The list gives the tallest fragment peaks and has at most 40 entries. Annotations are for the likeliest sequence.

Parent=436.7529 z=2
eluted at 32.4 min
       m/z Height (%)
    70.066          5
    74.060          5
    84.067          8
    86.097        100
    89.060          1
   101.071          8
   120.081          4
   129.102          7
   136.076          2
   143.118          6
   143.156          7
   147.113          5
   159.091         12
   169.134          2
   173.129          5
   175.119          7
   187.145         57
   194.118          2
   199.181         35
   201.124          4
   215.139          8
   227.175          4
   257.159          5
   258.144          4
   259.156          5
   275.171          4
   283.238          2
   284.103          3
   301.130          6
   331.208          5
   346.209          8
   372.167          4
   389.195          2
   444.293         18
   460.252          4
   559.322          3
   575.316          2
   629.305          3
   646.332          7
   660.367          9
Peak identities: 86.10 L/I immonium, 101.07 Q immonium, 129.10 y(1)-H2O, 147.11 y(1), 159.09 W immonium, 199.18 a(2), 227.18 b(2), 257.16 y(2)-H2O, 258.14 y(2)-NH3, 275.17 y(2), 301.13 internal-WN, 346.21 y(3), 372.17 internal-WNA, 460.25 y(4), 629.31 y(5)-NH3, 646.33 y(5)
Shortlist:
- LIWNAQK, probability 99%
PTMs: none; Mass error: -0.4 ppm; Bond coverage: 5 of 6; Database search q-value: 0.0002; Order not fixed by the main ion series: none

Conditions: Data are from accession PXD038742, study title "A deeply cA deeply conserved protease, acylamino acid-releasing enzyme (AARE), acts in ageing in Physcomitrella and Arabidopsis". Recorded for this sample: organism: Physcomitrella patens. Digestion protease: trypsin. Instrument of acquisition: Q Exactive.